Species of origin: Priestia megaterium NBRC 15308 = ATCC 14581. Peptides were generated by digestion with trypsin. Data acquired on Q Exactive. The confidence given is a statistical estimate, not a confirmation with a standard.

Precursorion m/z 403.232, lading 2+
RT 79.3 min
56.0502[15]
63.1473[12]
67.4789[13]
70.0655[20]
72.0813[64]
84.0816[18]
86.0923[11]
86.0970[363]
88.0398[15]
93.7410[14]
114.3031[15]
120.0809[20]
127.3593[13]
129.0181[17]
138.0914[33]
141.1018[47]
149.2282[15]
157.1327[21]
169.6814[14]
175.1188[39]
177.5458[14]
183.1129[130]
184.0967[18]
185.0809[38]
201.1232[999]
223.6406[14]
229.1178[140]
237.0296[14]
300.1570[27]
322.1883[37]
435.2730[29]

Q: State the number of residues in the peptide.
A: 7 amino acid residues.

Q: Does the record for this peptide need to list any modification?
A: Negative.

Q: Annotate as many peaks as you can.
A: {"86.0970": "immonium L/I", "88.0398": "a1", "120.0809": "immonium F", "175.1188": "y1", "201.1232": "a2", "229.1178": "b2", "300.1570": "b3", "322.1883": "y2", "435.2730": "y3"}

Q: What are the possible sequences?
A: DLAAIFR - 0.85; or anything else - 0.15